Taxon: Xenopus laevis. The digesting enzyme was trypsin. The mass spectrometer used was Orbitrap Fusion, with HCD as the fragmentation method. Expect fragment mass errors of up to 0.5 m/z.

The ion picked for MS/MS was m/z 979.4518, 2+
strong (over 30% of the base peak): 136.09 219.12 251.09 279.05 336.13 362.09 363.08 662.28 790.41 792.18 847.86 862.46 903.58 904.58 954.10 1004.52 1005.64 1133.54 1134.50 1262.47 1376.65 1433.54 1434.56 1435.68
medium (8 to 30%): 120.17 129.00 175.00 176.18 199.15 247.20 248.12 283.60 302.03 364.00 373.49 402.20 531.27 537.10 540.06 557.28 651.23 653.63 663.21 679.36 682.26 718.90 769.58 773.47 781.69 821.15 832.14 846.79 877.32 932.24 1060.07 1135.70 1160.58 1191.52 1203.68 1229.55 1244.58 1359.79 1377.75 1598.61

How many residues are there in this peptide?
16 residues in total.

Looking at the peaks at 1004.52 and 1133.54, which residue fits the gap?
Difference 129.02, in line with glutamate (E) (residue mass 129.04).

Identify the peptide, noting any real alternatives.
FVDYGNEETLQMEQVR [high]

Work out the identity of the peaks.
136.09: imm. Y; 175.00: y1; 219.12: a2; 247.20: b2; 362.09: b3; 402.20: y3; 531.27: y4; 662.28: y5; 663.21: y5 iso1; 679.36: b6-NH3; 790.41: y6; 903.58: y7; 904.58: y7 iso1; 1004.52: y8; 1133.54: y9; 1134.50: y9 iso1; 1244.58: y10-H2O; 1262.47: y10; 1376.65: y11; 1377.75: y11 iso1; 1433.54: y12; 1434.56: y12 iso1

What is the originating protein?
Tudor domain-containing 6-like (tdrd6, Q90WE3), residues 1094 to 1109; the same sequence is also encoded elsewhere (other genes: 3).